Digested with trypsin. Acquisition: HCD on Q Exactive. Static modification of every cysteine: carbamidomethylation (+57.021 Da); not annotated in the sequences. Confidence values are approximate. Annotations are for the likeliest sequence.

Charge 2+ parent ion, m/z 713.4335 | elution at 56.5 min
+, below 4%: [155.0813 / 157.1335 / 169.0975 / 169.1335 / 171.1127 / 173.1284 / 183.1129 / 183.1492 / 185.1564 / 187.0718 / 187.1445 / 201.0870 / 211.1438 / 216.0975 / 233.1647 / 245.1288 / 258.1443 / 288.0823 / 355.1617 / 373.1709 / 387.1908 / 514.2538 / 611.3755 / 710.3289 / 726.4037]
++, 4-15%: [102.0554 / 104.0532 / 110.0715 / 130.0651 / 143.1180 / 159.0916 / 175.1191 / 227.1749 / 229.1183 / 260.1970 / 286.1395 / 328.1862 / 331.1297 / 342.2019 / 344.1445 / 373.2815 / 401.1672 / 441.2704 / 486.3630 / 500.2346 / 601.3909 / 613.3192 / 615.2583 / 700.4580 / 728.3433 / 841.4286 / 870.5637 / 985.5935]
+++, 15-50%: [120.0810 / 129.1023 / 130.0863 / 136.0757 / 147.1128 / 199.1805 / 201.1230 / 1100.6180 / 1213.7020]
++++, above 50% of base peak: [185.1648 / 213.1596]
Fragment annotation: y1 147.1128, y2 260.1970, y3 373.2815, y4 486.3630, y5 601.3909, y6 700.4580, y8 870.5637, y9 985.5935, y10 1100.6180, y11 1213.7020, b2 213.1596, b4 441.2704, b6 613.3192, b7 726.4037, y1-H2O 129.1023, y1-NH3 130.0863, a2 185.1648, int. GL-CO 143.1180, int. GL 171.1127, int. LI-CO 199.1805, int. ID-CO 201.1230, int. LI 227.1749, int. ID 229.1183, int. DGL 286.1395, int. DDG 288.0823, int. LVD 328.1862, int. LID 342.2019, int. IDD 344.1445, int. IDDG 401.1672
Top hit: VLIDDGLVDLLIK
Match confidence: almost certain
Other possibilities: none found
PTMs: none | Cleavages seen: 11 of 12 | Observed mass: 1424.852 Da